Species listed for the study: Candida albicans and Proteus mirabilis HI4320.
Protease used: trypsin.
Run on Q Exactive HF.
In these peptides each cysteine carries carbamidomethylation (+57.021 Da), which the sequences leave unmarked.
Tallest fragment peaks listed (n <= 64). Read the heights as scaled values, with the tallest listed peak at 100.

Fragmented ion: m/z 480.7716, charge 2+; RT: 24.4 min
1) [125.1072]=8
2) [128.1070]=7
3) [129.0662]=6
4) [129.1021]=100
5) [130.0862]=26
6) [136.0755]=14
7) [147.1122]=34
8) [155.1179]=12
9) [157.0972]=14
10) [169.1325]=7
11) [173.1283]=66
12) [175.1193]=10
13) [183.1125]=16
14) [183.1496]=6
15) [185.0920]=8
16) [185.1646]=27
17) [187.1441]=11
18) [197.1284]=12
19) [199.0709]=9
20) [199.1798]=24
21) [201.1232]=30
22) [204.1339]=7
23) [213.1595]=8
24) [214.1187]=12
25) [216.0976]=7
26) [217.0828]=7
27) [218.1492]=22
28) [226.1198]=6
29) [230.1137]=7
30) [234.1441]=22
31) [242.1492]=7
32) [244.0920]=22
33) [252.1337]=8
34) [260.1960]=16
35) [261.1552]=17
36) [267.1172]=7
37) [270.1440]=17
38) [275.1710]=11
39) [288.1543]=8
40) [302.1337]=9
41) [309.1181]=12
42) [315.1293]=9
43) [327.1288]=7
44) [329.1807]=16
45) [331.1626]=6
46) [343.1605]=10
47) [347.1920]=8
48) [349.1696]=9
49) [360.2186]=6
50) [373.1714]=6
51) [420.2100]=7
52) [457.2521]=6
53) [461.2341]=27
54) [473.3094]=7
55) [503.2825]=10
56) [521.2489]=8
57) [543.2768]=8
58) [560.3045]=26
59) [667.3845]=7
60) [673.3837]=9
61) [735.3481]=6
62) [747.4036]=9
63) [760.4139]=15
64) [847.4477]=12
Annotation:
* 129.1021 = y1-H2O+
* 130.0862 = y1-NH3+
* 147.1122 = y1+
* 173.1283 = a2+
* 183.1125 = b2-H2O+
* 201.1232 = b2+
* 218.1492 = y2+
* 270.1440 = b3-H2O+
* 288.1543 = b3+
* 315.1293 = int(NEA)
* 329.1807 = y3-H2O+
* 343.1605 = int(VNE)
* 347.1920 = y3+
* 461.2341 = y4+
* 543.2768 = y5-NH3+
* 560.3045 = y5+
* 673.3837 = y6+
* 760.4139 = y7+
* 847.4477 = y8+
Putative peptide: LSSIVNEAK - 0.99
Modifications: none
Molecular formula: C41H73N11O15
Error: -0.1 ppm
Share of listed intensity explained: 50%
Bonds covered: 8 of 8
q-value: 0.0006
Species: Proteus mirabilis
Measured neutral mass: 959.529 Da